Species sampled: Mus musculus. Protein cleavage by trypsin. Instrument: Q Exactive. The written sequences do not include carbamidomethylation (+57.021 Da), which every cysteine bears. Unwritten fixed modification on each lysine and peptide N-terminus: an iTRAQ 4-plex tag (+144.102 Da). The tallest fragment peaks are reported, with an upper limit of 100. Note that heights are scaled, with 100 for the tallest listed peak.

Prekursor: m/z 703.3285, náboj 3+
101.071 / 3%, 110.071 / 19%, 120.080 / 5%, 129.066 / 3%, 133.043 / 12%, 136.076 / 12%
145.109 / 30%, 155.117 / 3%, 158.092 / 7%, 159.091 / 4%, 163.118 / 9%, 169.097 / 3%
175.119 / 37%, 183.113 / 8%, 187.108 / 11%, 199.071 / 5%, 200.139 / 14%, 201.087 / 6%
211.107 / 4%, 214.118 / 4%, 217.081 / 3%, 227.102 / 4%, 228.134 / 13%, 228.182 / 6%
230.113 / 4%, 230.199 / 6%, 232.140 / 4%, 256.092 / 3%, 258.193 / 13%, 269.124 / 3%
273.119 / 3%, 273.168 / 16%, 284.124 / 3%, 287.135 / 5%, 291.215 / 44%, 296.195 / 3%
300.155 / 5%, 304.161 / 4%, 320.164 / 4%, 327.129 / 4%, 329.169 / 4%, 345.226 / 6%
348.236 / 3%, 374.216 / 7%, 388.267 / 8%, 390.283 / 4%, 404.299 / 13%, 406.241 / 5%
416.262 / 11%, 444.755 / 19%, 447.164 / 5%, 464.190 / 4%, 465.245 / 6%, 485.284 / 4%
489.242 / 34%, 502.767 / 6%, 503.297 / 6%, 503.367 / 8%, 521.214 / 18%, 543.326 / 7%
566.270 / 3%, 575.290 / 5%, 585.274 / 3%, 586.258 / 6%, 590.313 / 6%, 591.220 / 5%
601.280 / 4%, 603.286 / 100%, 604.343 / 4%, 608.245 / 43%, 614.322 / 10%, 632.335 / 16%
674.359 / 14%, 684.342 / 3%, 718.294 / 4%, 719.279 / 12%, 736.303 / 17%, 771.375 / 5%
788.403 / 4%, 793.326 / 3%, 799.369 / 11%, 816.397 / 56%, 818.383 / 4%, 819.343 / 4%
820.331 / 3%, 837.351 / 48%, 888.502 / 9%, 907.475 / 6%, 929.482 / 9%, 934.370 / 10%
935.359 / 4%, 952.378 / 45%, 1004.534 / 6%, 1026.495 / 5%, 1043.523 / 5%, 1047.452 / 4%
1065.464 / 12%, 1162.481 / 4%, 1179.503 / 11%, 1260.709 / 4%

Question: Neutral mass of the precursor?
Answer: Neutral mass: 2106.964 Da; formula: (m/z − 1.00728) × 3.

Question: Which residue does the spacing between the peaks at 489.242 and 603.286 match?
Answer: With a residue mass of 114.043, asparagine (N) matches the gap of 114.044.

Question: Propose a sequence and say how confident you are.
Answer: {"QTDNVNLNLDTQSGCER": "high"}

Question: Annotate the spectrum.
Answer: b4 at 603.286, b6 at 816.397, y7 at 837.351, y8 at 952.378, y5 at 608.245, y1 at 175.119, b3 at 489.242, cleaved tag at 145.109, y4 at 521.214, y6 at 736.303, b1 at 273.168, int NL-CO at 200.139, int NL at 228.134, immonium C(cam) at 133.043, y6-NH3 at 719.279, y9 at 1065.464, b6-NH3 at 799.369, y10 at 1179.503, y8-H2O at 934.370, b7 at 929.482, y1-NH3 at 158.092, b2 at 374.216, b4-NH3 at 586.258, y5-NH3 at 591.220, a4 at 575.290, int TD-H2O at 199.071, y2-NH3 at 287.135, b8-NH3 at 1026.495, b8 at 1043.523, y3-NH3 at 447.164, y9-H2O at 1047.452, y8-NH3 at 935.359, y10-NH3 at 1162.481, a6 at 788.403, int TQ at 230.113, y6-H2O at 718.294, y2 at 304.161, y7-H2O at 819.343, y3 at 464.190, int NV at 214.118, y7-NH3 at 820.331, b5-H2O at 684.342, int TD at 217.081, b4-H2O at 585.274, immonium Q at 101.071, int QSG at 273.119

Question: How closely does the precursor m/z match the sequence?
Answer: That is an error of -4.0 ppm, since the calculated m/z is 703.3313.

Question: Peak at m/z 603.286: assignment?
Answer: The signal at m/z 603.286 is annotated b4: the first 4 residues (QTDN), charge 1+.